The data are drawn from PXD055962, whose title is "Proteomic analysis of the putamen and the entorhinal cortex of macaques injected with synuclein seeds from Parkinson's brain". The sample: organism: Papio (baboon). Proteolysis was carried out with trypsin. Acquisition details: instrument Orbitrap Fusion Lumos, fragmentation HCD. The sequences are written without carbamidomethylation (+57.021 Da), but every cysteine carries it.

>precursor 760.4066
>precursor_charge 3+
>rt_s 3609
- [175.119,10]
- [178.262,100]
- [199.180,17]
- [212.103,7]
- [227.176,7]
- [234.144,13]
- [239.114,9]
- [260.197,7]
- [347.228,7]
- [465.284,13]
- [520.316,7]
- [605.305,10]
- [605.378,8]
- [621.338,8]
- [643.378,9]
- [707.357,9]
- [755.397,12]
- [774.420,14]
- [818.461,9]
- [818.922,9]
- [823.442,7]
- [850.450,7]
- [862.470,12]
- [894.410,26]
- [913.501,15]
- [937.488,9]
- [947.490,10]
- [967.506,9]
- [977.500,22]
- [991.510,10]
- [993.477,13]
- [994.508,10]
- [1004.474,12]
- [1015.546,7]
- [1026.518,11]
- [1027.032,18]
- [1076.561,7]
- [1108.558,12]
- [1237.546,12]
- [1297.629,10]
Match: KVADALTLAVGHVDDMPQALSK
Probability correct: 90%
Mods: none
Elemental formula: C99H167N27O32S
Theoretical neutral mass: 2278.1991 Da
Precursor error: -0.5 ppm
Bond coverage: 8 of 21
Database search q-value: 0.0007
Neutral mass: 2278.198 Da
Annotation: 234.144 (y2), 347.228 (y3), 643.378 (y6), 774.420 (y7), 1004.474 (y9), 1297.629 (y12), 1026.518 (y20²⁺), 520.316 (b11²⁺), 818.922 (b16²⁺)